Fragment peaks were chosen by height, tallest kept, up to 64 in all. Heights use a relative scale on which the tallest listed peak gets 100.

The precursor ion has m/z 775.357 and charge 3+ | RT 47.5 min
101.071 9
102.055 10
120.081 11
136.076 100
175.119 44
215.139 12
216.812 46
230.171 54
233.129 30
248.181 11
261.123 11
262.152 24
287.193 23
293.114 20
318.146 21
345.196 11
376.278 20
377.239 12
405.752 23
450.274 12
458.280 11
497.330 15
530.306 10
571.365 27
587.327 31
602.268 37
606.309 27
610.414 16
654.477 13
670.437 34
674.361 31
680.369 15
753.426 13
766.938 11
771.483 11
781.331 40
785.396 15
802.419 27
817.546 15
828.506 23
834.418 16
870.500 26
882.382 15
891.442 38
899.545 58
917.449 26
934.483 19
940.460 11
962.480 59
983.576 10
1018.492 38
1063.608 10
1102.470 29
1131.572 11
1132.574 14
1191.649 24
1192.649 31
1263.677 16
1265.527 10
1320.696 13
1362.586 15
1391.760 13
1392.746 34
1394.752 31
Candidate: [+229.1629]-DFNLDGAPYGYTPFC[+57.0215]DSR
Match probability: 0.99
Close rivals: none
Chemical formula: C101[13C]4H147N24[15N]O33S
Theoretical neutral mass: 2323.0418 Da
Share of listed intensity explained: 36%
Precursor neutral mass: 2323.049 Da
Interpreted peaks: {"120.081": "imm. F", "136.076": "imm. Y", "175.119": "y1", "230.171": "cleaved tag", "262.152": "y2", "318.146": "int PYG", "345.196": "b1", "606.309": "b3", "781.331": "y6", "834.418": "b5", "882.382": "y7", "891.442": "b6", "934.483": "a7", "962.480": "b7", "1102.470": "y9", "1265.527": "y10", "1362.586": "y11"}
Looks chimeric with: [+229.1629]-DLLVTGAYEITDQSGGAGGLR, charge 3, m/z 774.75; its peaks: b2 458.280, y6 530.306, b3 571.365, y7 587.327, b4 670.437, y8 674.361, b5 771.483, y9 802.419, b6 828.506, b7 899.545, y10 917.449, y11 1018.492, y12 1131.572, b9 1191.649

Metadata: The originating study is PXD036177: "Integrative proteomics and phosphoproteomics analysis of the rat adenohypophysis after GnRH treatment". Sample source (organism): Rattus norvegicus. Protein digestion was performed with trypsin. The spectra come from Q Exactive HF, and fragmentation was by HCD.